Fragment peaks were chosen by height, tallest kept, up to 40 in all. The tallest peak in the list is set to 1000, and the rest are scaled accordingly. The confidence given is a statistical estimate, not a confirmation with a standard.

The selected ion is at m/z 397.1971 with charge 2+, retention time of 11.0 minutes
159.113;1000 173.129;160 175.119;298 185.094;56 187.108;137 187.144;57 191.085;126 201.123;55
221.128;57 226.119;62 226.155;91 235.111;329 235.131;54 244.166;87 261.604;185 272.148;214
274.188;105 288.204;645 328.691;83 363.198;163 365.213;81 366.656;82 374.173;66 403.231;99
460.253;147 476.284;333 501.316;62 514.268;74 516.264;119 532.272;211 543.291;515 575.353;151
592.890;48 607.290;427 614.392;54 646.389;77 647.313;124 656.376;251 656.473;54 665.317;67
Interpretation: SVM[Oxidation]GDIR
ID confidence: confident
PTMs: oxidation on M3
Chemical formula: C31H56N10O12S
Calculated monoisotopic mass: 792.3800 Da
Backbone bonds with an ion: 5 of 6
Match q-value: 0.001
Precursor neutral mass: 792.380 Da
Order taken from the database: S1-V2
Peak identities:
159.113;1000[a2] 173.129;160[unknown] 175.119;298[y1] 185.094;56[unknown] 187.108;137[b2] 187.144;57[unknown] 191.085;126[unknown] 201.123;55[unknown]
221.128;57[unknown] 226.119;62[unknown] 226.155;91[unknown] 235.111;329[unknown] 235.131;54[unknown] 244.166;87[unknown] 261.604;185[unknown] 272.148;214[unknown]
274.188;105[unknown] 288.204;645[y2] 328.691;83[unknown] 363.198;163[unknown] 365.213;81[unknown] 366.656;82[unknown] 374.173;66[unknown] 403.231;99[y3]
460.253;147[y4] 476.284;333[unknown] 501.316;62[unknown] 514.268;74[unknown] 516.264;119[unknown] 532.272;211[unknown] 543.291;515[y5-CH4SO] 575.353;151[unknown]
592.890;48[unknown] 607.290;427[y5] 614.392;54[unknown] 646.389;77[unknown] 647.313;124[unknown] 656.376;251[unknown] 656.473;54[unknown] 665.317;67[unknown]

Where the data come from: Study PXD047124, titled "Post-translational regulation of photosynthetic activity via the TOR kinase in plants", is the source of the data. The specimen is from Nicotiana benthamiana. Experimental condition: material: leaf; treatment: biotin labelling; extract: streptavidin enrichment of biotinylated proteins. The sample was digested using trypsin. Instrument = Q Exactive; fragmentation = HCD.